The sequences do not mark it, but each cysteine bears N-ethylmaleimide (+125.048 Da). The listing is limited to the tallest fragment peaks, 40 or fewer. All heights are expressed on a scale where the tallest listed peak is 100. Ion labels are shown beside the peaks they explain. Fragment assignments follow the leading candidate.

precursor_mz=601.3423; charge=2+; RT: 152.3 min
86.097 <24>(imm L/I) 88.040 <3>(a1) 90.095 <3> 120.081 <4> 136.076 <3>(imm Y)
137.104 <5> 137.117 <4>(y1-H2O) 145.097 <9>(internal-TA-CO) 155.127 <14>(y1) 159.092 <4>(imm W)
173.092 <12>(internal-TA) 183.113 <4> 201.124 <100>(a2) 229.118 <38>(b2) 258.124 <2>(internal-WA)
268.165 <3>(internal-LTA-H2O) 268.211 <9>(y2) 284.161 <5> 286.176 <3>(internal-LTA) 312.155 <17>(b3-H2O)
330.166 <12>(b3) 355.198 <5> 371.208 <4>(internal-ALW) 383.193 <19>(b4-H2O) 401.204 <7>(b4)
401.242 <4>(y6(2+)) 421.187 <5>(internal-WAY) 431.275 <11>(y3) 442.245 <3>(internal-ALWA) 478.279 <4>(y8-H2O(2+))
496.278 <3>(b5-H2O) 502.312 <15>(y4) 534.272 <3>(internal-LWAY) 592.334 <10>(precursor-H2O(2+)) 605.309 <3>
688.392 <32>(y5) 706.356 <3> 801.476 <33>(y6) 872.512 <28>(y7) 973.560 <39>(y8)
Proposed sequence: DLTALWAYIK[Label:13C(6)15N(2)] (99%)
PTMs: a heavy SILAC label on K10
Mass error: +5.5 ppm
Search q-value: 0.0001
Measured neutral mass: 1200.670 Da
Residues the ladder does not order: D1-L2

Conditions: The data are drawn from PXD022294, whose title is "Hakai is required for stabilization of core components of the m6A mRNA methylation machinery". Material from Drosophila melanogaster was analysed. Conditions of this sample: strain: S2R+; material: cells; silac mix: Hakai knockdown (heavy) vs lacZ control knockdown (light), forward. The peptides come from proteins digested with trypsin. Fragmentation by HCD; spectra measured on Q Exactive Plus.